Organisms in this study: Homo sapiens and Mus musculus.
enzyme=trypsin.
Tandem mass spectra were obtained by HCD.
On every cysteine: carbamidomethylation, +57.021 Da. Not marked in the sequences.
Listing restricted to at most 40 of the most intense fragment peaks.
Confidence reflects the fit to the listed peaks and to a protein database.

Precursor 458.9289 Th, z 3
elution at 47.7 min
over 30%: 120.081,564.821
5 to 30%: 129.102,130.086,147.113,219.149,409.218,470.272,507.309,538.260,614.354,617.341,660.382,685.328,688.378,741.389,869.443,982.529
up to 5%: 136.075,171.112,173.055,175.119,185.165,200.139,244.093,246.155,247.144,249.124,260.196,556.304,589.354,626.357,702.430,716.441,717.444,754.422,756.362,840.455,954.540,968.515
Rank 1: FVDGALRLDQLK
Estimated confidence: strong
Runners-up: -
Modifications: none
Elemental formula: C62H103N17O18
Calculated monoisotopic mass: 1373.7667 Da
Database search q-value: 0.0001
Measured neutral mass: 1373.765 Da
Order taken from the database: G4-Q10
Identified fragments:
147.11 y1
260.20 y2
507.31 y9^2+
564.82 y10^2+
614.35 y11^2+
247.14 b2
129.10 y1-H2O
130.09 y1-NH3
556.30 y10-NH3^2+
219.15 a2
173.06 DG internal
244.09 DQ internal
120.08 imm(F)
Apparently also in the isolation window: RIAEFAFEYAR/3 at m/z 458.24, with y1 175.12, y2 246.16, y3 409.22, b4 470.27, y4 538.26, b5 617.34, y5 685.33, b6 688.38, y6 756.36